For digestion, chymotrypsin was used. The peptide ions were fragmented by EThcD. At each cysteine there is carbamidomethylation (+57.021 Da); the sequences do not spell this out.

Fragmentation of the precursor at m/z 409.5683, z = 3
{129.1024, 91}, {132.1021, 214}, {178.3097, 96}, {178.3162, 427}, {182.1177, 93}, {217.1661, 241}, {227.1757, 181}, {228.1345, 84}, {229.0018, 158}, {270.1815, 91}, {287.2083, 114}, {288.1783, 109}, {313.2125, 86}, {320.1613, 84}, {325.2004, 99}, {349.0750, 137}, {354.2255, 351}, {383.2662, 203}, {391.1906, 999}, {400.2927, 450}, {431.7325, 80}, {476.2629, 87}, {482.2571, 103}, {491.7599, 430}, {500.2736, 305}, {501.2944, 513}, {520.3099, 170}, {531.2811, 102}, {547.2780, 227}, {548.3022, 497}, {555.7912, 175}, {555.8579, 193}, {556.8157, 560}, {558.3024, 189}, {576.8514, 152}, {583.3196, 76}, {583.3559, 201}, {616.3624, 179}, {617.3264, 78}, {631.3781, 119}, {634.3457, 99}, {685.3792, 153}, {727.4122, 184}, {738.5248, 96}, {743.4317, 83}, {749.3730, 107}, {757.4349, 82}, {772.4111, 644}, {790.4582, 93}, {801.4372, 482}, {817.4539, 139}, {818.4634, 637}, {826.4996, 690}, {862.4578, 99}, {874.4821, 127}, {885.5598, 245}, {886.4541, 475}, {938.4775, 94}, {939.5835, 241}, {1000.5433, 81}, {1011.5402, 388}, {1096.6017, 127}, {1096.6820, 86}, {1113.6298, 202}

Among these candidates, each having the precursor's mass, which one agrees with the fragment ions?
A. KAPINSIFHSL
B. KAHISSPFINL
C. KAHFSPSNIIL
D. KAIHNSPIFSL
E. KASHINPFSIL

The peptide is KAHFSPSNIIL (C).

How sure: 99%
Matched peaks:
mz,ion
772.4111,c7
556.8157,c10++
501.2944,c4
548.3022,b10++
886.4541,c8
491.7599,b9++
1011.5402,z9
354.2255,c3
500.2736,c9++
217.1661,c2
132.1021,y1
727.4122,z7
227.1757,y2-H2O
685.3792,c6
874.4821,z8
743.4317,y7